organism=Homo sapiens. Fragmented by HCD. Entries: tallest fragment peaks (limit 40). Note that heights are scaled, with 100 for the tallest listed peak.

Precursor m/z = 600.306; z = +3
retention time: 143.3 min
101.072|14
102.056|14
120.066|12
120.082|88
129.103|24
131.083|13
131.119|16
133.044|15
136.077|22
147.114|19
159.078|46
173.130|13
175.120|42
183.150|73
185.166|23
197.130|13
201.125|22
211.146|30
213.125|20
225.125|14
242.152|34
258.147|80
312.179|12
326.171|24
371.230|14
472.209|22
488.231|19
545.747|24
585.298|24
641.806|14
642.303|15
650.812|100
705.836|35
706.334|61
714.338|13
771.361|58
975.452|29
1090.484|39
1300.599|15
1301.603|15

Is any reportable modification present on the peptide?
Yes. On the peptide: carbamidomethylation on C14.

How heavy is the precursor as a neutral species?
That works out to 1797.896 Da: (m/z − 1.00728) × 3.

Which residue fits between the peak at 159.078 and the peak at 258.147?
The two peaks differ by 99.069; this matches valine (V), residue mass 99.068.

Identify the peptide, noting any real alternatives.
  TGVLQPLDGFGELC(cam)HR: secure, 99%

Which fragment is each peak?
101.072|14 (imm(Q))
102.056|14 (imm(E))
120.066|12 (none)
120.082|88 (imm(F))
129.103|24 (none)
131.083|13 (a2+)
131.119|16 (none)
133.044|15 (imm(C(cam)))
136.077|22 (none)
147.114|19 (none)
159.078|46 (b2+)
173.130|13 (none)
175.120|42 (y1+)
183.150|73 (int(PL-CO))
185.166|23 (none)
197.130|13 (none)
201.125|22 (none)
211.146|30 (int(PL))
213.125|20 (none)
225.125|14 (none)
242.152|34 (int(LQ))
258.147|80 (b3+)
312.179|12 (y2+)
326.171|24 (int(PLD))
371.230|14 (b4+)
472.209|22 (y3+)
488.231|19 (y8++)
545.747|24 (y9++)
585.298|24 (y4+)
641.806|14 (y11-H2O++)
642.303|15 (y11-NH3++)
650.812|100 (y11++)
705.836|35 (y12-H2O++)
706.334|61 (y12-NH3++)
714.338|13 (y5+)
771.361|58 (y6+)
975.452|29 (y8+)
1090.484|39 (y9+)
1300.599|15 (none)
1301.603|15 (none)